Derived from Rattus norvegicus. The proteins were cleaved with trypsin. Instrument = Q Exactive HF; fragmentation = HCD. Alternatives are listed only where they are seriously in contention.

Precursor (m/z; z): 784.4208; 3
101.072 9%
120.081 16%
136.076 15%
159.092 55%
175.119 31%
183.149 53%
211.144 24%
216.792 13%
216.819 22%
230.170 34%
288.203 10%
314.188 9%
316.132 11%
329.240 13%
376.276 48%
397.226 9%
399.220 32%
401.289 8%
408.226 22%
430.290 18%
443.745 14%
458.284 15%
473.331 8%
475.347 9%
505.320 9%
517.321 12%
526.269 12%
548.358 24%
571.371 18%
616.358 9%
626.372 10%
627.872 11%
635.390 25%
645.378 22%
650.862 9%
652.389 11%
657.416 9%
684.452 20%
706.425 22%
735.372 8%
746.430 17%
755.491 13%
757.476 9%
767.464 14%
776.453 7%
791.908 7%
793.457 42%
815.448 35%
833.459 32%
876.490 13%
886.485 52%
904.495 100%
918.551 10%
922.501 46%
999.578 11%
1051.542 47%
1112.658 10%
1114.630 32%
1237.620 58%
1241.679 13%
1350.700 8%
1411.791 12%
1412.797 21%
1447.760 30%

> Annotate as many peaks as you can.
| m/z | ion |
|---|---|
| 101.072 | imm(Q) |
| 120.081 | imm(F) |
| 159.092 | imm(W) |
| 175.119 | y1 |
| 183.149 | internal PI-CO |
| 211.144 | internal PI |
| 230.170 | tag ion |
| 288.203 | y2 |
| 316.132 | internal WE |
| 397.226 | internal PIW |
| 401.289 | y3 |
| 430.290 | b2 |
| 517.321 | b3 |
| 526.269 | y9^2 |
| 548.358 | y4 |
| 635.390 | y5 |
| 645.378 | b4 |
| 706.425 | y6 |
| 746.430 | b5 |
| 793.457 | y7 |
| 815.448 | b6-H2O |
| 833.459 | b6 |
| 886.485 | b7-H2O |
| 904.495 | b7 |
| 922.501 | y8 |
| 1051.542 | y9 |
| 1114.630 | b9 |
| 1237.620 | y10 |
| 1350.700 | y11 |
| 1447.760 | y12 |

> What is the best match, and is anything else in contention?
(+229.16)-TVSQTSAPIWEESASFLIR [near certain, 98%]

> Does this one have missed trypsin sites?
Zero.

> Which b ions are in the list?
b2, b3, b4, b5, b6, b7 and b9.

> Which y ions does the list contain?
y1, y2, y3, y4, y5, y6, y7, y8, y9, y10, y11 and y12.

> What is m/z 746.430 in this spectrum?
m/z: 746.430 | Ion: b5 | Description: the first 5 residues (TVSQT), charge 1+